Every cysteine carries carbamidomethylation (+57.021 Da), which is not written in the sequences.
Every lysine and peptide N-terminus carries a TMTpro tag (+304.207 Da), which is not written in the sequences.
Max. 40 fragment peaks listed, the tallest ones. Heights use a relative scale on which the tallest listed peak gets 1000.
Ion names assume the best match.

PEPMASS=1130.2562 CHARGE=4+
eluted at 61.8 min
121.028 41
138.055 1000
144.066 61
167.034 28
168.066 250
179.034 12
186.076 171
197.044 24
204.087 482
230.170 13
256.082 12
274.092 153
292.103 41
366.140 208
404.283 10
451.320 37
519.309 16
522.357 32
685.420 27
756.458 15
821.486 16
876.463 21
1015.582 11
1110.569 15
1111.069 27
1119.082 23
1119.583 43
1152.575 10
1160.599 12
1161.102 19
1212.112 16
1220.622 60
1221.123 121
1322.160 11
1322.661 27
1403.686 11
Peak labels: 451.320 [y1 +K]; 522.357 [y2 +A]; 685.420 [y3 +Y]; 756.458 [y4 +A]; 404.283 [b1 +V]; 519.309 [b2 +D]; 876.463 [b5 +LED]; 1152.575 [b7 +FE]; 138.055 [HexNAc fragment]; 144.066 [HexNAc fragment]; 168.066 [HexNAc-2H2O]; 186.076 [HexNAc-H2O]; 204.087 [HexNAc]; 274.092 [NeuAc-H2O]; 292.103 [NeuAc]; 366.140 [HexHexNAc]; 1119.082 [Y0^2]; 1220.622 [Y1^2]; 1322.160 [Y2^2]; 1119.583 [Y0^2 M+1]; 1221.123 [Y1^2 M+1]; 1322.661 [Y2^2 M+1]
Best candidate: VDLEDFEN(+2278.81)NTAYAK via the M+2 peak
Probability correct: 0.90
Formula: C174[13C]14H297N25[15N]4O96
Theoretical neutral mass: 4514.9601 Da
Share of listed intensity explained: 92%
Bonds covered: 8 of 13
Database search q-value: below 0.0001
Protein: Microfibril-associated glycoprotein 4 (MFAP4, P55083)
Position in protein: 130-143

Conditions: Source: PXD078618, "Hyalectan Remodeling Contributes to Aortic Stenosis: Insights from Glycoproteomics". The sample is from Homo sapiens. Sample details: material: aortic valve leaflet; extract: guanidine HCl extract, glycopeptide enriched (HILIC-Z); multiplexed groups: control valve, noncalcified and calcified regions of diseased valve, pooled reference. The proteins underwent trypsin digestion. Note that the data were acquired on Orbitrap Ascend with HCD fragmentation.